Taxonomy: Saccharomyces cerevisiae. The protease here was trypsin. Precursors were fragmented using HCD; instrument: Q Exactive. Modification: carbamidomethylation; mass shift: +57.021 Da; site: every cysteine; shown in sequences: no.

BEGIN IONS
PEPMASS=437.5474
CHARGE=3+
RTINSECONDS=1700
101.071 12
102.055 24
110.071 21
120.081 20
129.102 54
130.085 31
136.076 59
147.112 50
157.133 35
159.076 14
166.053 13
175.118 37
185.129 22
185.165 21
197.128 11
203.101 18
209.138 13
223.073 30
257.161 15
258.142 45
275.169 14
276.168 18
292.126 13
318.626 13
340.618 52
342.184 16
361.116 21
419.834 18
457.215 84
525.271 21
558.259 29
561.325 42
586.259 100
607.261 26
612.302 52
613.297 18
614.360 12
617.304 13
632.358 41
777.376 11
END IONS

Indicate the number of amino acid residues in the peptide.
Its length is 11 residues.

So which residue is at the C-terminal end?
K = lysine.

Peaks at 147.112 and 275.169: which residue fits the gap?
The gap is 128.057, which matches glutamine (Q), residue mass 128.059.

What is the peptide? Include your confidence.
RNADELSSYQK (confidence 99%)

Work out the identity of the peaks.
101.07 -> Imm-Q; 102.06 -> Imm-E; 129.10 -> y1-H2O; 130.09 -> y1-NH3; 136.08 -> Imm-Y; 147.11 -> y1; 257.16 -> y2-H2O; 258.14 -> y2-NH3; 275.17 -> y2; 292.13 -> internal-YQ; 342.18 -> b3; 457.22 -> b4; 525.27 -> y4; 558.26 -> a5; 586.26 -> b5; 612.30 -> y5

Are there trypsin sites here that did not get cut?
The peptide has 1, after R1.

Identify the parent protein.
Proteasome subunit alpha type-6 (PRE5, P40302), residues 51 to 61.

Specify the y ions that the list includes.
y1, y2, y4 and y5.